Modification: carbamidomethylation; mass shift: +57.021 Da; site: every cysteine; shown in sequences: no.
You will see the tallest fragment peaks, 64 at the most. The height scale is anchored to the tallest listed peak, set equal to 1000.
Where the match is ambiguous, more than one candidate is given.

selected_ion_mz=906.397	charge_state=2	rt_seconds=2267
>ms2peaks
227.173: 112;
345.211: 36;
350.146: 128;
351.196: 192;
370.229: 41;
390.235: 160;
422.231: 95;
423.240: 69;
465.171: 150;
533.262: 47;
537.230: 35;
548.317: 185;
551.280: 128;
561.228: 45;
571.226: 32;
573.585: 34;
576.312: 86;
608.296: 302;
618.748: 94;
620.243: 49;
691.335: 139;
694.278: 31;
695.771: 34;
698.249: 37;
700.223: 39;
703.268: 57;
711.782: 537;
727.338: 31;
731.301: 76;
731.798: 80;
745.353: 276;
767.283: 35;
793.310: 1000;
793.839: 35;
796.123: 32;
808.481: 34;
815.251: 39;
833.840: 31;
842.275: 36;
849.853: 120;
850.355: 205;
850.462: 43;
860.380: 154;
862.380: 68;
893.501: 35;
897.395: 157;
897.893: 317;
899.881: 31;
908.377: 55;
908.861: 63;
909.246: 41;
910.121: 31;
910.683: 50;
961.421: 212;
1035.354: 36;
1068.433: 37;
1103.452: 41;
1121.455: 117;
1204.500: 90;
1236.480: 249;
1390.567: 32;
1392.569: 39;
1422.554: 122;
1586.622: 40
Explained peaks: 351.196 y3 +FGK, 422.231 y4 +A, 551.280 y5 +E, 608.296 y6 +G, 745.353 y7 +H, 860.380 y8 +D, 961.421 y9 +T, 1121.455 y10 +C, 561.228 y10 2+, 1236.480 y11 +D, 618.748 y11 2+, 1422.554 y12 +W, 711.782 y12 2+, 793.310 y13 2+ +Y, 849.853 y14 2+ +I, 227.173 b2 +LI, 390.235 b3 +Y, 576.312 b4 +W, 691.335 b5 +D, 1204.500 b9, 1390.567 b11 +GE, 731.301 b12 2+ +A, 533.262 y5-H2O, 727.338 y7-H2O, 1103.452 y10-H2O, 703.268 y12-NH3 2+, 548.317 a4, 897.395 precursor-H2O 2+, 897.893 precursor-NH3 2+, 350.146 YW internal, 465.171 YWD internal, 731.798 b12 2+ 13C, 850.355 y14 2+ 13C
Match: LIYWDCTDHGEAFGK
Assignment confidence: 99%
Calculated monoisotopic mass: 1810.7985 Da
Intensity explained: 82%
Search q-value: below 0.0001

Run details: Sample details: organism: Macaca fascicularis; material: sperm. The proteins had been digested by trypsin. The instrument used was timsTOF Pro.